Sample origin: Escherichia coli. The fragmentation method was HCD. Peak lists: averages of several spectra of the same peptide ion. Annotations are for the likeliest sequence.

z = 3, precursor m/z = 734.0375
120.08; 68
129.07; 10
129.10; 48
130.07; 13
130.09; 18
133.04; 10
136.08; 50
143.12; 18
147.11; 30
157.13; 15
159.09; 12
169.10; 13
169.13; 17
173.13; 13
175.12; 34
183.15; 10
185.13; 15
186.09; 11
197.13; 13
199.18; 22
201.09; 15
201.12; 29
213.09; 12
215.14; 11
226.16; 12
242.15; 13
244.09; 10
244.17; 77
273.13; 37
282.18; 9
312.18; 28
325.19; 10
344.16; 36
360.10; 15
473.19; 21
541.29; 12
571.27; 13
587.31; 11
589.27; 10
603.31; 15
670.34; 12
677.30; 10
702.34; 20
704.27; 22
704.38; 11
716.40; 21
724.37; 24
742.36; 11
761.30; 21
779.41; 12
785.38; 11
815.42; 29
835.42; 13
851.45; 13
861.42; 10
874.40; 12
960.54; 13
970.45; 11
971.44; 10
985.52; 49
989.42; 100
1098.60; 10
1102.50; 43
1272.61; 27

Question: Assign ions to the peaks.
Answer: 129.10 y(1)-H2O | 130.09 y(1)-NH3 | 147.11 y(1) | 226.16 y(2)-H2O | 244.17 y(2) | 360.10 int DED | 473.19 int IDED | 541.29 y(10)-NH3 2+ | 587.31 y(5) | 589.27 b(5) | 702.34 y(6) | 761.30 b(7) | 815.42 y(7) | 970.45 b(18)-NH3 2+ | 985.52 y(9) | 989.42 b(9) | 1098.60 y(10) | 1102.50 b(10) | 1272.61 b(12)

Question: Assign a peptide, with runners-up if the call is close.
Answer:
* RSEESN(deam)GIDLLGIIDEDVPK (confidence 0.99)

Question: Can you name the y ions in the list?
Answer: y1, y2, y5, y6, y7, y9 and y10.

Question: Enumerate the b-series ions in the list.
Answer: b5, b7, b9, b10 and b12.